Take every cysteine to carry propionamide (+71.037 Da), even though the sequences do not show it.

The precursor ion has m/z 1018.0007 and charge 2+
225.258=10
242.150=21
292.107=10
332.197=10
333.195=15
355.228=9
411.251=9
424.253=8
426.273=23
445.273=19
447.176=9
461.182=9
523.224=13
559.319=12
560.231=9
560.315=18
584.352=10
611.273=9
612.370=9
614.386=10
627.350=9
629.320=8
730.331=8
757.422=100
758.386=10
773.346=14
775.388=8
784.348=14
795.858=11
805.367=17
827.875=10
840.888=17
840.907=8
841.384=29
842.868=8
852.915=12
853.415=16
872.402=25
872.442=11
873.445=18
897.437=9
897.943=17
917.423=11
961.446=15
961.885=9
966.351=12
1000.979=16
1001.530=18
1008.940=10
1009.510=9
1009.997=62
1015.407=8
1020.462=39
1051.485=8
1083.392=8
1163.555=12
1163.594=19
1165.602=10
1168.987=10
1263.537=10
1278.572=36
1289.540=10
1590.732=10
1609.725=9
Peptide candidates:
1. LQIASDEN(deam)YKDPTNLQGK (confidence 0.95)
Chemical formula: C87H139N23O33 | Monoisotopic mass: 2033.9906 Da | Error: -1.8 ppm | Backbone bonds with an ion: 10 of 17 | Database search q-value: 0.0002 | Source protein: Spectrin alpha chain, non-erythrocytic 1 (SPTAN1, Q13813) | Residues: 64-81 | Protein's organism: Homo sapiens | Measured neutral mass: 2033.987 Da | Stretches of unproven order: S5-N8, Y9-K10, P12-T13, Q16-K18
Fragment ions: 757.422 -> y7, 1278.572 -> b11, 841.384 -> y15 2+ isotope, 872.402 -> b8, 426.273 -> b4, 242.150 -> b2, 445.273 -> y4, 1163.594 -> y10, 897.943 -> y16 2+ isotope, 840.888 -> y15 2+, 805.367 -> y14 2+, 961.446 -> y17 2+, 559.319 -> y5, 1163.555 -> b10, 795.858 -> b14 2+, 872.442 -> y8, 1590.732 -> b14, 332.197 -> y3, 355.228 -> b3, 1609.725 -> y14, 897.437 -> y16 2+, 730.331 -> b13-NH3 2+

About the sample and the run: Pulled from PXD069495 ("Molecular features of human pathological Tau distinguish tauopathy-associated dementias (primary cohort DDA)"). Species of origin: Homo sapiens. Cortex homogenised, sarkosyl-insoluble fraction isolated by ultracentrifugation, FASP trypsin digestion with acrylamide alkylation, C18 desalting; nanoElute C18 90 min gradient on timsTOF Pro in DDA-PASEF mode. enzyme=trypsin. Analysis was carried out on timsTOF Pro.